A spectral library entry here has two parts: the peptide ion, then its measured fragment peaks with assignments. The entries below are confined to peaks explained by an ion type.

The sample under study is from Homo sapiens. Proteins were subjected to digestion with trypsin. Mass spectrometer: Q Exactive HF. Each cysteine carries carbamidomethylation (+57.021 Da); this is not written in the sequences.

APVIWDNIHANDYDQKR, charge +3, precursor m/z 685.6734
110.071 = 62 (Imm-H)
141.102 = 100 (a2)
159.090 = 14 (Imm-W)
169.097 = 86 (b2)
169.133 = 33 (int. PV-CO)
175.119 = 36 (y1)
197.128 = 21 (int. PV)
268.164 = 64 (b3)
416.153 = 16 (int. WDN)
431.273 = 25 (y3)
573.770 = 17 (y9++)
687.333 = 18 (y11++)
709.364 = 25 (y5)
744.846 = 23 (y12++)
837.876 = 58 (y13++)
938.435 = 64 (y7)
1009.463 = 37 (y8)
1146.520 = 33 (y9)
Confidence in the match: 99%

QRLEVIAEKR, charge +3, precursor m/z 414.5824
102.056 = 3 (Imm-E)
112.087 = 3 (Imm-R-NH3)
175.120 = 42 (y1)
252.151 = 12 (y4++)
255.145 = 6 (b4-H2O++)
264.151 = 11 (b4++)
268.141 = 4 (b2-NH3)
285.166 = 4 (b2)
286.187 = 4 (y2-NH3)
303.214 = 61 (y2)
308.693 = 10 (y5++)
398.251 = 3 (b3)
432.258 = 27 (y3)
486.269 = 5 (y4-NH3)
499.298 = 6 (a4)
503.294 = 100 (y4)
510.269 = 13 (b4-NH3)
527.293 = 95 (b4)
598.366 = 15 (y5-H2O)
609.337 = 5 (b5-NH3)
616.379 = 36 (y5)
626.362 = 86 (b5)
711.452 = 3 (a6)
715.441 = 3 (y6)
739.444 = 5 (b6)
Confidence in the match: 99%

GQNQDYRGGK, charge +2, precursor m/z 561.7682
101.071 = 4 (Imm-Q)
129.103 = 30 (y1-H2O)
130.087 = 12 (y1-NH3)
136.076 = 7 (Imm-Y)
147.113 = 7 (y1)
158.093 = 5 (a2)
169.061 = 69 (b2-NH3)
186.087 = 95 (b2)
204.136 = 4 (y2)
243.108 = 18 (int. QN)
261.155 = 20 (y3)
283.104 = 28 (b3-NH3)
300.130 = 16 (b3)
348.179 = 3 (y6++)
358.134 = 5 (int. NQD)
403.693 = 7 (y7-NH3++)
412.207 = 5 (y7++)
417.256 = 19 (y4)
460.715 = 14 (y8-NH3++)
469.229 = 28 (y8++)
524.250 = 7 (y9-H2O++)
524.744 = 15 (y9-NH3++)
553.257 = 14 (parent-NH3++)
580.321 = 100 (y5)
678.320 = 7 (y6-NH3)
695.347 = 69 (y6)
805.388 = 4 (y7-H2O)
806.375 = 16 (y7-NH3)
823.400 = 38 (y7)
862.373 = 4 (b7)
902.362 = 3 (b8-NH3)
920.420 = 37 (y8-NH3)
937.449 = 97 (y8)
976.415 = 6 (b9)
Confidence in the match: 99%

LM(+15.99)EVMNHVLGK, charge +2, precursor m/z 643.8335
110.072 = 45 (Imm-H)
129.102 = 91 (y1-H2O)
130.087 = 24 (y1-NH3)
147.113 = 25 (y1)
197.128 = 29 (b2-CH4SO)
204.135 = 100 (y2)
261.127 = 59 (b2)
317.218 = 27 (y3)
326.173 = 17 (b3-CH4SO)
383.146 = 22 (int. MNH)
667.389 = 16 (y6)
798.423 = 67 (y7)
897.490 = 25 (y8)
1009.514 = 16 (y9-NH3)
1026.536 = 69 (y9)
Confidence in the match: 99%